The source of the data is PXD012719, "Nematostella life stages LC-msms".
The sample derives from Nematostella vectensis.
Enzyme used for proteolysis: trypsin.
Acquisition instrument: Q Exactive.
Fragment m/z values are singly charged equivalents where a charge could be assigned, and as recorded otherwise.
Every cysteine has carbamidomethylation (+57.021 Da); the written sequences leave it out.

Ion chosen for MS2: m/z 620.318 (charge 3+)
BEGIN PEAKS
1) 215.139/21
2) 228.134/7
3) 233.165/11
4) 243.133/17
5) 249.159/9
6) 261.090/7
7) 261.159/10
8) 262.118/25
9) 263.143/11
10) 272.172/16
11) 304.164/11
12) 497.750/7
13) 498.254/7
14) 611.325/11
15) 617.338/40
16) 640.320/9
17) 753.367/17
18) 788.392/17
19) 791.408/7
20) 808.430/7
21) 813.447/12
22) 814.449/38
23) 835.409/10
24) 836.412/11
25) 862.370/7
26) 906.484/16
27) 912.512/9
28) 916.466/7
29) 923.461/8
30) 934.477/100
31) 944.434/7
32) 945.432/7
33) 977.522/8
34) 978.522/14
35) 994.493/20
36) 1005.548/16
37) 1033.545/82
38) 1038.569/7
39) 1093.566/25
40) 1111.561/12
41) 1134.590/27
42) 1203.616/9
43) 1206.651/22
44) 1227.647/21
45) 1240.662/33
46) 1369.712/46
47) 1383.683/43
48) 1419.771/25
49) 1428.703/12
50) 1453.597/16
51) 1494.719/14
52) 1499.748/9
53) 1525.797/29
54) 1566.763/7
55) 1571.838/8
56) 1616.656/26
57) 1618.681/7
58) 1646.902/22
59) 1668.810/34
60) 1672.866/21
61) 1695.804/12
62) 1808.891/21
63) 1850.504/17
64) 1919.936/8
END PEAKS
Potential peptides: {"GEFGVYLVADGTSKPYR": "very strong, 98%"}
Modifications: none
Monoisotopic mass: 1857.9261 Da
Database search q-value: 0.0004
Protein match: Complex I-49kD (NEMVEDRAFT_v1g110807, A7SAD2)
Observed mass: 1857.932 Da
Marked peaks:
497.75 y9++
498.25 y9++ 13C
791.41 y7-NH3+
808.43 y7+
923.46 y8+
994.49 y9+
1093.57 y10+
1206.65 y11+
1369.71 y12+
1525.80 y14+
1672.87 y15+